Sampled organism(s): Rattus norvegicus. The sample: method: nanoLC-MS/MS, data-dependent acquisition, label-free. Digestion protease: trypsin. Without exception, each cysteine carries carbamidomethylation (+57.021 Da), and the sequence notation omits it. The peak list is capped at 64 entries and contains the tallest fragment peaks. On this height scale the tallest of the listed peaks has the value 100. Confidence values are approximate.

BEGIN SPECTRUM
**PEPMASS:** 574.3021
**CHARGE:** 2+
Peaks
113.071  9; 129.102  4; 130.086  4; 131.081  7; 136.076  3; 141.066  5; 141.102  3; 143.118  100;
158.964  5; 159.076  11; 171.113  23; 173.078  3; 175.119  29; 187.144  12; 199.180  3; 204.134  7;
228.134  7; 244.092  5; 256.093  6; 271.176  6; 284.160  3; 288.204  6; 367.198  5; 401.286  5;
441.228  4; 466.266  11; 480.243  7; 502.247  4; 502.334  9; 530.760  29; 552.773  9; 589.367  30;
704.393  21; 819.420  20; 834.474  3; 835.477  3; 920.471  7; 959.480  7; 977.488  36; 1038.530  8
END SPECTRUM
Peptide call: GLGTDDSTLIR
Estimated confidence: 99%
PTMs: none
Formula: C47H82N14O19
Theoretical neutral mass: 1146.5881 Da
Intensity explained: 70%
Bonds covered: 9 of 10
Protein: Annexin A4 (Anxa4, P55260)
Species: Rattus norvegicus
Precursor neutral mass: 1146.590 Da
Fragment annotation: 131.081 -> int(GT-CO), 141.066 -> int(GT-H2O), 143.118 -> a2, 159.076 -> int(GT), 171.113 -> b2, 175.119 -> y1, 228.134 -> b3, 271.176 -> y2-NH3, 288.204 -> y2, 401.286 -> y3, 480.243 -> y9-H2O^2, 502.334 -> y4, 589.367 -> y5, 704.393 -> y6, 819.420 -> y7, 920.471 -> y8, 959.480 -> y9-H2O, 977.488 -> y9